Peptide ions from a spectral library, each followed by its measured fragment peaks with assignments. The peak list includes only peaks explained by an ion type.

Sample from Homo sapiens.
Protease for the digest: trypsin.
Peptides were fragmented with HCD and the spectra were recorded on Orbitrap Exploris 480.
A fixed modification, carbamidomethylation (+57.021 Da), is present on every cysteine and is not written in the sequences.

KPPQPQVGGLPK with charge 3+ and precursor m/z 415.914
<peaks>
[681.39,27.0] y_7-NH3
[676.38,29.8] b_6
[570.36,56.1] y_6
[471.29,70.6] y_5
[451.27,71.8] b_4
[434.24,19.6] b_4-NH3
[398.24,21.0] y_8 2+
[244.17,100.0] y_2
[226.15,34.3] b_2
[147.11,30.2] y_1
[130.09,24.1] y_1-NH3
[129.10,92.5] y_1-H2O
</peaks>
Confidence: 99%

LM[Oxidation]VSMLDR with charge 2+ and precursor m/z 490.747
<peaks>
[867.40,13.9] y_7
[803.40,8.8] y_7-CH4SO
[720.37,100.0] y_6
[702.36,2.2] y_6-H2O
[621.30,54.1] y_5
[534.27,8.9] y_4
[458.75,22.4] prec-CH4SO 2+
[434.20,5.9] y_7 2+
[403.23,5.5] y_3
[402.21,6.5] y_7-CH4SO 2+
[386.20,1.5] y_3-NH3
[360.20,3.5] b_3
[290.14,3.0] y_2
[261.13,31.6] b_2
[247.11,2.9] internal-M[Oxidation]V
[219.11,5.5] internal-M[Oxidation]V-CO
[197.13,10.3] b_2-CH4SO
[187.11,1.8] internal-VS
[175.12,12.9] y_1
</peaks>
Confidence: 99%